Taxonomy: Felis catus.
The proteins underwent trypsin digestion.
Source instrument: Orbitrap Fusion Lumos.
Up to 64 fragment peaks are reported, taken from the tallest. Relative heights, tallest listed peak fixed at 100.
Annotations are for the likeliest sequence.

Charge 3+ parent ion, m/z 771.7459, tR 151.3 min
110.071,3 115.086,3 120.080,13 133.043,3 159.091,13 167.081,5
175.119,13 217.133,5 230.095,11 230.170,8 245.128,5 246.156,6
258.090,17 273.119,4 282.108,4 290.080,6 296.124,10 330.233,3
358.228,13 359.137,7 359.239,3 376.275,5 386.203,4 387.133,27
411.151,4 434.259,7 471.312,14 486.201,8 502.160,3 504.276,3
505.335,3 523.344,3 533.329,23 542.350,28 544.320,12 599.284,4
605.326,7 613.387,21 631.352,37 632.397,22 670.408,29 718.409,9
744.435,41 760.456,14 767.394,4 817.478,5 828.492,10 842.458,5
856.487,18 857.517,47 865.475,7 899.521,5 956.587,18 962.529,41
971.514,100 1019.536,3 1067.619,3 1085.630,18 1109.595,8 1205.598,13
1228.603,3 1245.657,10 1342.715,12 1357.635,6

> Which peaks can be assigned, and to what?
175.119 (y1 +R), 246.156 (y2 +A), 359.239 (y3 +L), 544.320 (y5 +NA), 631.352 (y6 +S), 744.435 (y7 +L), 857.517 (y8 +L), 956.587 (y9 +V), 1085.630 (y10 +E), 1245.657 (y11 +C[Carbamidomethyl]), 1342.715 (y12 +P), 358.228 (b1 +[TMT6plex]-Q), 471.312 (b2 +L), 542.350 (b3 +A), 613.387 (b4 +A), 670.408 (b5 +G), 856.487 (b6 +W), 971.514 (b7 +D), 1228.603 (b9 +PC[Carbamidomethyl]), 1357.635 (b10 +E), 1067.619 (y10-H2O), 330.233 (a1), 828.492 (a6), 230.095 (int(PC[Carbamidomethyl]-CO)), 258.090 (int(PC[Carbamidomethyl])), 273.119 (int(SNA)), 290.080 (int(C[Carbamidomethyl]E)), 359.137 (int(GWD)), 386.203 (int(LSNA)), 387.133 (int(PC[Carbamidomethyl]E)), 486.201 (int(PC[Carbamidomethyl]EV)), 502.160 (int(DPC[Carbamidomethyl]E)), 599.284 (int(PC[Carbamidomethyl]EVL)), 133.043 (imm(C(cam))), 159.091 (imm(W)), 230.170 (cleaved tag)

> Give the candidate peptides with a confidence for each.
[TMT6plex]-QLAAGWDPC[Carbamidomethyl]EVLLSNALAR (0.99)

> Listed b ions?
b1, b2, b3, b4, b5, b6, b7, b9 and b10.

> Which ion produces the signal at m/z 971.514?
m/z 971.514 = b7; the first 7 residues (QLAAGWD), charge 1+.

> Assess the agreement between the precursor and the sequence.
The error is +0.4 ppm relative to the theoretical m/z of 771.7456.

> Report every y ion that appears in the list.
y1, y2, y3, y5, y6, y7, y8, y9, y10, y11 and y12.